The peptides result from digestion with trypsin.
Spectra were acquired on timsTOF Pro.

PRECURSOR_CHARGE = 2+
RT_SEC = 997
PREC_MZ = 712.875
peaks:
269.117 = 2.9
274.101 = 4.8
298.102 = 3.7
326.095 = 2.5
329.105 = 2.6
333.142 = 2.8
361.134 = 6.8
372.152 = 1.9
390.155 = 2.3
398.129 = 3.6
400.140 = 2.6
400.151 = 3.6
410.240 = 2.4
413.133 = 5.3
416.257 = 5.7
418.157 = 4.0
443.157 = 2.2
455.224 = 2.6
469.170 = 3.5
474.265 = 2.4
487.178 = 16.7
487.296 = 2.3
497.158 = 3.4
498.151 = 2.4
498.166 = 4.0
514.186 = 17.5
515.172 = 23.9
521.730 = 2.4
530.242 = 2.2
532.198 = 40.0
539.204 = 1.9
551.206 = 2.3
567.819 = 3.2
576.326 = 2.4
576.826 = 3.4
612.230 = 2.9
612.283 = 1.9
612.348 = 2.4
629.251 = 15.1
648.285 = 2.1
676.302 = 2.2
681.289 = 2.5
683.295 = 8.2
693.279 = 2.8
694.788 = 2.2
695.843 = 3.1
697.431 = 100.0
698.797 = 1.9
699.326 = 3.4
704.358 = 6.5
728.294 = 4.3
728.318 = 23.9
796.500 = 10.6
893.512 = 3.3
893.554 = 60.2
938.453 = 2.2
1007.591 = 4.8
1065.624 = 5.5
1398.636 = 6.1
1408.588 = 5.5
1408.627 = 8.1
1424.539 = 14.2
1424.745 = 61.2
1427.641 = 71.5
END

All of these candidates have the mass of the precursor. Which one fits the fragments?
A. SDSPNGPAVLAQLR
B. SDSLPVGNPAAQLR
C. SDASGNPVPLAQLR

Choice C (SDASGNPVPLAQLR). Matches (b and y ions) = 3 for A, 3 for B and 14 for C.

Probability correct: 99%
Interpreted peaks: 274.101 b3 | 333.142 a4 | 361.134 b4 | 410.240 internal PLAQ | 416.257 y3 | 418.157 b5 | 487.296 y4 | 514.186 b6-H2O | 515.172 b6-NH3 | 532.198 b6 | 567.819 y11-NH3^2+ | 576.326 y11^2+ | 576.826 y11^2+ iso1 | 612.230 b7-NH3 | 629.251 b7 | 697.431 y6 | 704.358 precursor-NH3^2+ | 728.318 b8 | 796.500 y7 | 893.554 y8 | 938.453 b10 | 1007.591 y9 | 1424.745 precursor